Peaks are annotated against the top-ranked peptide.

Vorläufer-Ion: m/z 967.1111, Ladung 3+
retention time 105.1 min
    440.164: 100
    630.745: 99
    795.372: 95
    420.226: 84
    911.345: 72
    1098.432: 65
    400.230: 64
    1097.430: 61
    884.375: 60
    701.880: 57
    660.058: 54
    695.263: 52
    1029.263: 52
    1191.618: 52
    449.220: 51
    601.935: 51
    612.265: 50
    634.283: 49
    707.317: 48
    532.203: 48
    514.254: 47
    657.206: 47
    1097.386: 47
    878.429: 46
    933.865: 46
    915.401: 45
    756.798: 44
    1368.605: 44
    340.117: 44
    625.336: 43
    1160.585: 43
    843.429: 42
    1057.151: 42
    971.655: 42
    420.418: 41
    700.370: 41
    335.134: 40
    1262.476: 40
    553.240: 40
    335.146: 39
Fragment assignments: {"440.164": "b4", "532.203": "WSEE internal", "553.240": "b5", "630.745": "y9 2+", "695.263": "y5", "795.372": "b7", "911.345": "y7", "1097.430": "y8", "1098.432": "y8 iso1"}
Proposed sequence: (pyro)-QPGC(pam)LLEQLVLYDIYWSEEM(ox)EDR
Certainty: strong
Elemental formula: C129H191N29O43S2
Monoisotopic mass: 2898.3092 Da
Error: +0.8 ppm
Explained intensity: 30%
Bonds covered: 7 of 22
Protein's organism: Homo sapiens
Measured neutral mass: 2898.311 Da
Residues whose order the peaks leave open: Q1-C4, L6-E7, Q8-I14, S17-E18, E19-R23

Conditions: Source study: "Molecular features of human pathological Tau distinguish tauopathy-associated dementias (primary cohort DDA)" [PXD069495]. Organism of origin: Homo sapiens. The sample: material: cerebral cortex; clinical group: Alzheimer disease; extract: sarkosyl-insoluble fraction. Enzyme used for proteolysis: trypsin. Mass spectrometer used: timsTOF Pro.